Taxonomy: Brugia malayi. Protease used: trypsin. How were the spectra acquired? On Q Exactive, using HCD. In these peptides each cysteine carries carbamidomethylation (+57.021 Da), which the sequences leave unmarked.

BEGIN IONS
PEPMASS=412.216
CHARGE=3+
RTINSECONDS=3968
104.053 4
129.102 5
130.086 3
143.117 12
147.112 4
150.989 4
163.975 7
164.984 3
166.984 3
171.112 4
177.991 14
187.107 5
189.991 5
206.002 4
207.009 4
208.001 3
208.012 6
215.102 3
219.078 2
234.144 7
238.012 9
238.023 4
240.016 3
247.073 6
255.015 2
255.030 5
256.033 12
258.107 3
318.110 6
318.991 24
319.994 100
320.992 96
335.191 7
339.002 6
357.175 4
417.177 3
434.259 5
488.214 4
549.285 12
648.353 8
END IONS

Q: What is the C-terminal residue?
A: Residue: lysine (K).

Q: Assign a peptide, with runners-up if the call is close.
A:
* AVMDAVVDVTSK 0.99

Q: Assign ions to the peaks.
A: 147.112 = y1+, 234.144 = y2+, 335.191 = y3+, 434.259 = y4+, 549.285 = y5+, 648.353 = y6+, 171.112 = b2+, 417.177 = b4+, 488.214 = b5+, 129.102 = y1-H2O+, 130.086 = y1-NH3+, 143.117 = a2+, 104.053 = imm. M